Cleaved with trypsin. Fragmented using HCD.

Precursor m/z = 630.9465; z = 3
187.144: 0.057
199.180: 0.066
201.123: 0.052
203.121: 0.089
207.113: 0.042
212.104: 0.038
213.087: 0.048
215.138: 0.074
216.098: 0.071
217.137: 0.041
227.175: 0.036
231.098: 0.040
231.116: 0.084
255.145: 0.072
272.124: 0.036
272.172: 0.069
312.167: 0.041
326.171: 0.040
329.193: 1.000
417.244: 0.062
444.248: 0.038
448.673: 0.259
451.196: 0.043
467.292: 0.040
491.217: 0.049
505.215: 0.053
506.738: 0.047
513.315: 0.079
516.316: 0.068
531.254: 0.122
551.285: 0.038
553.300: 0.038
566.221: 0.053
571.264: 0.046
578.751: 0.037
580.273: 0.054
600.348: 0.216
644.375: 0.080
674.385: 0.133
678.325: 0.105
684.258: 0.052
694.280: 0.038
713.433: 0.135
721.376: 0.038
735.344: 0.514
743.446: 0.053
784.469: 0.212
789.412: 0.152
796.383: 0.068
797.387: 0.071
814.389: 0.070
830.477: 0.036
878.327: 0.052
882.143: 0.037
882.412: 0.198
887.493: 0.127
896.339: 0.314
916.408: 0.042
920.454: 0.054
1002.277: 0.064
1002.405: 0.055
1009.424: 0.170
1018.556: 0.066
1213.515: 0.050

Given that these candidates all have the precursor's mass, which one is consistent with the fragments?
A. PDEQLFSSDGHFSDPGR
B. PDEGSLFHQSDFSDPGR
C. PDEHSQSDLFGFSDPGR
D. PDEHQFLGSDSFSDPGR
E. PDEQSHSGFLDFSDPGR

C, namely PDEHSQSDLFGFSDPGR. Matched fragment ions of the b and y series: 5 for A, 5 for B, 14 for C, 5 for D and 6 for E.

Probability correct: 99%
Identified fragments: 213.087 [b2], 216.098 [int. SQ], 312.167 [y3-NH3], 329.193 [y3], 448.673 [b8++], 505.215 [b9++], 531.254 [y5], 566.221 [b5], 578.751 [b10++], 678.325 [y6], 694.280 [b6], 735.344 [y7], 878.327 [b8-H2O], 882.412 [y8], 896.339 [b8], 1009.424 [b9], 1213.515 [b11]
Probably mixed in: EELKAAGDYQALSQLPR, 3+, precursor 630.33. Ions: 272.172 [y2], 513.315 [y4], 600.348 [y5], 713.433 [y6], 784.469 [y7]